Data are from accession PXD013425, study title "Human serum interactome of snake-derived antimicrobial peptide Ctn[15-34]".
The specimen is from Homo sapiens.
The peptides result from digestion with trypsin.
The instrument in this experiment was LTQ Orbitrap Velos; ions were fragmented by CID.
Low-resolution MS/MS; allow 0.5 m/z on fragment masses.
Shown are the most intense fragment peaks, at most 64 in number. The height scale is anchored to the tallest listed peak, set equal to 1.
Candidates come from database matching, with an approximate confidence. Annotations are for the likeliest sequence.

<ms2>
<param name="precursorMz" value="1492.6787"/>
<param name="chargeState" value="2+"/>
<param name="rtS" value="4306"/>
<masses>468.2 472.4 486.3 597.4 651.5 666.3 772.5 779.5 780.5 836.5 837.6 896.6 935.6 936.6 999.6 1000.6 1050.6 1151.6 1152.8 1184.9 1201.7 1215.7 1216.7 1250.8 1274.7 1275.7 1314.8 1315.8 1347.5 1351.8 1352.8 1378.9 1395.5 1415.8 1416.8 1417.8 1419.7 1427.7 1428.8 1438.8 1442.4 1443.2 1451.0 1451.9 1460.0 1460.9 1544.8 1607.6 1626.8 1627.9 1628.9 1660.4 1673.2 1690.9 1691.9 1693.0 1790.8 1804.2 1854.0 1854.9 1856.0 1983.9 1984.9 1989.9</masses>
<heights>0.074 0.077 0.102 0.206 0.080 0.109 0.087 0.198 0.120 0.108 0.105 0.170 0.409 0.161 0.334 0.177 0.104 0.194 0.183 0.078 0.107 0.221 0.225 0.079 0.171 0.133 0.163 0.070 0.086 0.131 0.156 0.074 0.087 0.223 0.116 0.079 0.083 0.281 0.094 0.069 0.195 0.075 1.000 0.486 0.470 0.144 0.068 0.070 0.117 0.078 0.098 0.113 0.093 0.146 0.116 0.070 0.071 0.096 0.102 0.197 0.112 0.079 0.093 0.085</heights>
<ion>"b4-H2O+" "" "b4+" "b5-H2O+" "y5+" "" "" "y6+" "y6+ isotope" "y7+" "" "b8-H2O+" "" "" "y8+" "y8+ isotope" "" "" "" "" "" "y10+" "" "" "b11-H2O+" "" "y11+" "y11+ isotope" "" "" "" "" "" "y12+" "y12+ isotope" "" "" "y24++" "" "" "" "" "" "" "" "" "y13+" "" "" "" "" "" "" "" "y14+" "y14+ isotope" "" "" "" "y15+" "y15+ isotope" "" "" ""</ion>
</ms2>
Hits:
  EPC(+57.02)VESLVSQYFQ(+0.98)TVTDYGKDLM(+15.99)EK at M+1, 80%
  EPC(+57.02)VESLVSQ(+0.98)YFQTVTDYGKDLM(+15.99)EK at M+1, 10%
Source protein: Apolipoprotein A-II (APOA2, P02652)
Taxon: Homo sapiens
Precursor neutral mass: 2983.343 Da (M+1 peak)